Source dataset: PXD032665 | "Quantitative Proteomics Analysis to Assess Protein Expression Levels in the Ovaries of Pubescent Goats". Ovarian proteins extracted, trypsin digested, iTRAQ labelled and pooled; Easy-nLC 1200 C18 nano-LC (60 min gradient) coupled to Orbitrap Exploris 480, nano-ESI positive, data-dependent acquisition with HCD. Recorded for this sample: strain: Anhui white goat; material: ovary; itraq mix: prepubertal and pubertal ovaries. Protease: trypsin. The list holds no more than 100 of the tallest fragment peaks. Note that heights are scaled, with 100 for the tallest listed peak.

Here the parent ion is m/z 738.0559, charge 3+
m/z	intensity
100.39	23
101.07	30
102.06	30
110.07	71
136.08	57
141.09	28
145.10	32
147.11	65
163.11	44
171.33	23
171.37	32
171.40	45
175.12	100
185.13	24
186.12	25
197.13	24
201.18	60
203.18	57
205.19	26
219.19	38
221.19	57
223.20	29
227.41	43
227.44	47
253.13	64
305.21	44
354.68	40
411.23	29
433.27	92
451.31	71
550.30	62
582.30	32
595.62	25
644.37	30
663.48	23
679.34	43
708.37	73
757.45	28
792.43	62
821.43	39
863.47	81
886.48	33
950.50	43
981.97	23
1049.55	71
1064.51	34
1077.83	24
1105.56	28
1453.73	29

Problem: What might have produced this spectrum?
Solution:
1. (+304.21)-QM(+15.99)QLENVSVALEFLDR (prob. 99%)

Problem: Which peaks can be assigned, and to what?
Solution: 101.07 immonium Q; 102.06 immonium E; 175.12 y1; 433.27 b1; 550.30 y4; 644.37 b3-CH4SO; 679.34 y5; 708.37 b3; 757.45 b4-CH4SO; 792.43 y6; 821.43 b4; 863.47 y7; 950.50 b5; 1049.55 y9; 1064.51 b6

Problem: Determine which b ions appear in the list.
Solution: b1, b3, b4, b5 and b6.